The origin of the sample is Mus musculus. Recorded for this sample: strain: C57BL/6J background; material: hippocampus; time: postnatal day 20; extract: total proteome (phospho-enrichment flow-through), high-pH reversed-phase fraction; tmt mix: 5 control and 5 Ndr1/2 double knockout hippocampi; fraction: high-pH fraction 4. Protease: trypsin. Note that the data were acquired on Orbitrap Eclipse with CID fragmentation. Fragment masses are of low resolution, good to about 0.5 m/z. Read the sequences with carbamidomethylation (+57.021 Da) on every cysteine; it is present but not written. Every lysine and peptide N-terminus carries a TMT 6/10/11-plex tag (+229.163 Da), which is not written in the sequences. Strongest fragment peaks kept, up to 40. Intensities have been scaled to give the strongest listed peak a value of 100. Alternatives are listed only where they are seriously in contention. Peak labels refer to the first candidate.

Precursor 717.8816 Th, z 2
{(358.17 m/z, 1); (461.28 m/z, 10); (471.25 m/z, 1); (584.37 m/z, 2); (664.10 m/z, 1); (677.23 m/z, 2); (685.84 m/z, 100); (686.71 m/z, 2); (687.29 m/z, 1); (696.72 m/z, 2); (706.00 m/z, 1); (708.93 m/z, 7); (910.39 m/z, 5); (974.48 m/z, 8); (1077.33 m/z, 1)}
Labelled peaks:
* 358.17 = b1
* 461.28 = y4
* 471.25 = b2
* 584.37 = b3
* 687.29 = y6-17
* 708.93 = p-18^2
* 974.48 = b6
Suggested sequence: QLLM(ox)QDGTQR, fairly high, 90%
Mods: oxidation on M4 | Molecular formula: C56[13C]4H104N17[15N]O20S | Theoretical neutral mass: 1433.7500 Da | Precursor mass error: -0.9 ppm | Backbone bonds with an ion: 4 of 9 | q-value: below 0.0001 | Protein: Mitochondrial glutamate carrier 2 (Slc25a18, Q9DB41) | Location: 96-105 | Species: Mus musculus | Order taken from the database: M4-D6, G7-R10